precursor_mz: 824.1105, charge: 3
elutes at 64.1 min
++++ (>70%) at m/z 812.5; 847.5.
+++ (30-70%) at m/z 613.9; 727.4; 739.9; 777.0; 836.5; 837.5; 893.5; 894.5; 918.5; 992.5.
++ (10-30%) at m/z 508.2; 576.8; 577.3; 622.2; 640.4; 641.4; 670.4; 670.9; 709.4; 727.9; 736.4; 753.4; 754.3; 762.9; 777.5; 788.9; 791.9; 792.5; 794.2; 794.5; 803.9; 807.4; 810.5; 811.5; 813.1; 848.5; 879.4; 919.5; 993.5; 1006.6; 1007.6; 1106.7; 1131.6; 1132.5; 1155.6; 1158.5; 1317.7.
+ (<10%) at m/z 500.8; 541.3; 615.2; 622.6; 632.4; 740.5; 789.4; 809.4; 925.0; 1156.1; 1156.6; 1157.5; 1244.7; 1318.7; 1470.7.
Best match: [+304.2071]-DSDEAGLPHINVAPNQGK[+304.2071] [secure, 99%]
Modified residues: a TMTpro tag on the N-terminus and a TMTpro tag on K18
Formula: C94[13C]14H174N26[15N]4O35
Error: -0.5 ppm
Protein's organism: Streptomyces formicae
Ion assignments: 847.5 -> y5, 812.5 -> b13 2+, 777.0 -> b12 2+, 992.5 -> b7, 918.5 -> y6, 613.9 -> b9 2+, 739.9 -> y11 2+, 727.4 -> b11 2+, 670.4 -> b10 2+, 1131.6 -> y8, 848.5 -> y5 M+1, 993.5 -> b7 M+1, 508.2 -> y2, 879.4 -> b6, 1132.5 -> y8 M+1, 622.2 -> b3, 919.5 -> y6 M+1, 925.0 -> y15 2+, 1244.7 -> y9

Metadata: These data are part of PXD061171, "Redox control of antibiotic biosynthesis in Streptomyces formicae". The sample was prepared from Streptomyces formicae. Recorded for this sample: material: whole-cell biomass; medium: SFM agar; time: 5 days growth. The proteins had been digested by trypsin. Measured on Orbitrap Eclipse (CID). Fragment tolerance: 0.5 m/z.